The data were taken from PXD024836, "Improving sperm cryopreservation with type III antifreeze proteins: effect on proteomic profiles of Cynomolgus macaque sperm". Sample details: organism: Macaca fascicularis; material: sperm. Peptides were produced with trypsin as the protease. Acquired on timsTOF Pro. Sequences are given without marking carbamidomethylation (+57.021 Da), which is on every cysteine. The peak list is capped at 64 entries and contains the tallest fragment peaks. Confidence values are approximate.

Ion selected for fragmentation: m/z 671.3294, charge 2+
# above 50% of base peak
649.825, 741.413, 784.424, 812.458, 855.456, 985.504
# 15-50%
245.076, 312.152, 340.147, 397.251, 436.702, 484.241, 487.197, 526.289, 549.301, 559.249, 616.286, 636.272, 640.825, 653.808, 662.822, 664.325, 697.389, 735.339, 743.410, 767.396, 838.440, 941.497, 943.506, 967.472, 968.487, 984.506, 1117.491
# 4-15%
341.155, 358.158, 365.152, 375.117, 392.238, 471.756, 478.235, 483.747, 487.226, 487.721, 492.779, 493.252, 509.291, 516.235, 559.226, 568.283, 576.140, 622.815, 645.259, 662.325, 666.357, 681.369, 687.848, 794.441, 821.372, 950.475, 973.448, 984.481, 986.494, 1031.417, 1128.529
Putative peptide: EDIEASK[+43.0058]EHLK - 90%
Modifications: carbamylation on K7; Formula: C56H92N16O22; Calculated monoisotopic mass: 1340.6572 Da; Error: -9.7 ppm; Backbone bonds with an ion: 7 of 10
Annotation: y3 = 397.251; y4 = 526.289; y5 = 697.389; y6 = 784.424; y7 = 855.456; y8 = 984.506; y9++ = 549.301; b2 = 245.076; b3 = 358.158; b4 = 487.197; b6 = 645.259; y6-NH3 = 767.396; y7-NH3 = 838.440; y8-NH3 = 967.472; y8-H2O++ = 483.747; y8-NH3++ = 484.241; b3-H2O = 340.147; parent-H2O++ = 662.325; parent-NH3++ = 662.822